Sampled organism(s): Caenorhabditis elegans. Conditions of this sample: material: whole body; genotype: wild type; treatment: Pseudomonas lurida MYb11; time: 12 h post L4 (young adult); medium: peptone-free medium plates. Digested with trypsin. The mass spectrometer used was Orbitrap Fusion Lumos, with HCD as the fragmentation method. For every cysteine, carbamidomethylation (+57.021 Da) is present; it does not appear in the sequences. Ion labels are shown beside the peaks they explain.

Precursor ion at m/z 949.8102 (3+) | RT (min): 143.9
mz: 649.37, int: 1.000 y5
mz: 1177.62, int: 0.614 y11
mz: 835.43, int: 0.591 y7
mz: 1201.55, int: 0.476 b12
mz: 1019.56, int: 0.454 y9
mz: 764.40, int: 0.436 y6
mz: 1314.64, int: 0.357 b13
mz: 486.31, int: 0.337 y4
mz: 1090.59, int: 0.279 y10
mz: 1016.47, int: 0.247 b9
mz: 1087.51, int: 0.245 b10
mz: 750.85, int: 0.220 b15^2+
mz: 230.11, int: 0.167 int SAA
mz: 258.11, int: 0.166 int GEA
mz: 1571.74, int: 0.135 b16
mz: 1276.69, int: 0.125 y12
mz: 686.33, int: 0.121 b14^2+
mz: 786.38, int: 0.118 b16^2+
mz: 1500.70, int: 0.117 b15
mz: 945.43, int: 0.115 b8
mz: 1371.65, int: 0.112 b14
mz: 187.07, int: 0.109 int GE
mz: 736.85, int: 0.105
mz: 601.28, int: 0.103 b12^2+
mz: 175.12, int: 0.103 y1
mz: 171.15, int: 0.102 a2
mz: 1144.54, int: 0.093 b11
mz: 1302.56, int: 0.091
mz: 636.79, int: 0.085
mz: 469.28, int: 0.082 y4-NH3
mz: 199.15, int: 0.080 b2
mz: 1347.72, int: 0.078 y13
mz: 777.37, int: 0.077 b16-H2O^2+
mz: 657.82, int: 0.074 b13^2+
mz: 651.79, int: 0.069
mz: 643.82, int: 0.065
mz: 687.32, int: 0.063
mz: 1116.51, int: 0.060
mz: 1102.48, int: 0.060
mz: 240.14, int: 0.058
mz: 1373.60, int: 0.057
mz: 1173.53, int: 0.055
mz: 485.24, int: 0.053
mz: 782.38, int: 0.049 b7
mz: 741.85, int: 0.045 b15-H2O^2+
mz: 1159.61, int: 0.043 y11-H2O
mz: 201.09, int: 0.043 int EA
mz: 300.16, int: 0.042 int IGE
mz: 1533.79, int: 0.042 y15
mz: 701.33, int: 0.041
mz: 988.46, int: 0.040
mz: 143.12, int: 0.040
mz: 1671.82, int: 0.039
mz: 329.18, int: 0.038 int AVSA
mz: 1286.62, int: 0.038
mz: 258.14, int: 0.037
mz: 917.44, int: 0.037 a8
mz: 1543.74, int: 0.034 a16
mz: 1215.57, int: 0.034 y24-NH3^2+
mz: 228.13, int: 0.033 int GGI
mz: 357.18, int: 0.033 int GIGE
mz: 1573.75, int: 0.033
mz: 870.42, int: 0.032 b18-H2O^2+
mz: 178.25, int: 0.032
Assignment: VVTTEDHYAAGGIGEAVSAALADYPTIR 99%
Modifications: none; Chemical formula: C125H195N33O43; Calculated monoisotopic mass: 2846.4087 Da; Explained intensity: 87%; Cleavages seen: 19 of 27; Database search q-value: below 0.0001; Protein match: transketolase (tkt-1, O17759); Protein positions: 554-581; Organism: Caenorhabditis elegans; Measured neutral mass: 2846.409 Da; Residues whose order the peaks leave open: T3-H7, A20-L21, P25-I27